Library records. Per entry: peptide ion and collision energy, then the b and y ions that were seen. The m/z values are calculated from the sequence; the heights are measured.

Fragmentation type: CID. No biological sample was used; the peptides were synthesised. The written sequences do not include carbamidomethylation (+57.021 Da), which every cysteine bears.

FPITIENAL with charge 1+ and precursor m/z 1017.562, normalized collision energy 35
317.182=20 y3,358.213=50 b3,446.225=30 y4,459.260=120 b4,559.309=50 y5,
572.344=230 b5,660.356=170 y6,701.387=460 b6,773.440=60 y7,815.430=420 b7,
870.493=80 y8,886.467=999 b8

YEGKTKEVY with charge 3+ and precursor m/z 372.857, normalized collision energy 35
182.081=247 y1,239.618=10 b4²⁺,281.150=21 y2,293.113=185 b2,320.171=51 y5²⁺,
350.135=134 b3,354.190=175 b6²⁺,410.192=21 y3,412.729=587 y7²⁺,418.711=41 b7²⁺,
468.245=999 b8²⁺,477.251=371 y8²⁺,478.230=144 b4,639.335=10 y5

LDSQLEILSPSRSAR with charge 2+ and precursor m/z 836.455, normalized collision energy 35
493.791=40 y9²⁺,614.854=10 y11²⁺,673.374=20 y6,686.336=20 b6,713.880=50 b13²⁺,
722.399=999 y13²⁺,760.406=20 y7,779.913=10 y14²⁺,799.420=20 b7,873.490=10 y8,
986.574=20 y9,1339.722=10 b12,1497.791=20 b14

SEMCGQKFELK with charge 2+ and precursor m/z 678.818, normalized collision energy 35
217.082=60 b2,260.197=200 y2,348.122=40 b3,389.239=40 y3,505.260=130 y8²⁺,
508.153=30 b4,536.308=150 y4,549.223=20 b9²⁺,570.781=999 y9²⁺,605.765=20 b10²⁺,
635.302=40 y10²⁺,664.403=110 y5,693.233=50 b6,792.461=30 y6,821.328=30 b7,
849.483=330 y7,968.396=80 b8,1009.514=230 y8,1097.439=440 b9,1140.554=120 y9,
1210.523=200 b10

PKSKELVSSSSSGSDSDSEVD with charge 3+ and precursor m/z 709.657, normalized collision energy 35
233.113=20 y2,391.742=30 b7²⁺,478.774=20 b9²⁺,564.215=10 y5,565.806=10 b11²⁺,
609.322=20 b12²⁺,637.833=10 b13²⁺,651.247=30 y6,681.349=60 b14²⁺,683.409=40 b6,
738.862=50 b15²⁺,782.477=30 b7,839.892=70 b17²⁺,869.509=10 b8,883.408=30 b18²⁺,
910.327=20 y9,947.929=999 b19²⁺,997.359=270 y10,1043.573=10 b10

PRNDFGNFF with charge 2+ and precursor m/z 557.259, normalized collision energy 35
166.086=50 y1,254.161=40 b2,313.155=350 y2,368.204=20 b3,401.186=270 b7²⁺,
427.198=20 y3,474.720=999 b8²⁺,483.231=220 b4,484.219=70 y4,630.299=180 b5,
631.287=110 y5,687.321=100 b6,801.364=609 b7,860.357=30 y7,948.432=180 b8

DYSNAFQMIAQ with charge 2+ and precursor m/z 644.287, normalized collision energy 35
218.114=253 y2,279.098=34 b2,331.198=115 y3,366.130=34 b3,462.238=448 y4,
480.173=126 b4,551.210=517 b5,590.297=815 y5,698.278=562 b6,737.365=551 y6,
808.402=103 y7,826.337=390 b7,922.445=80 y8,957.377=207 b8,1009.477=46 y9,
1070.461=804 b9,1141.498=999 b10

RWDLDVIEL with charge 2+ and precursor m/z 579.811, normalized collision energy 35
261.145=90 y2,343.188=10 b2,374.229=70 y3,393.201=20 b6²⁺,449.743=230 b7²⁺,
458.215=10 b3,473.297=50 y4,514.264=999 b8²⁺,571.299=150 b4,588.324=20 y5,
686.326=30 b5,785.394=170 b6,898.478=509 b7,1027.521=160 b8

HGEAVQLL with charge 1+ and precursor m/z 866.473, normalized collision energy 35
324.130=40 b3,373.245=20 y3,395.167=80 b4,494.236=320 b5,622.294=350 b6,
729.414=30 y7,735.378=999 b7

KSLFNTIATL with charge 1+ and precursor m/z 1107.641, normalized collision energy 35
329.218=30 b3,476.287=110 b4,518.318=10 y5,590.330=130 b5,632.361=20 y6,
691.377=160 b6,779.430=20 y7,804.461=999 b7,875.499=879 b8,976.546=939 b9,
979.546=20 y9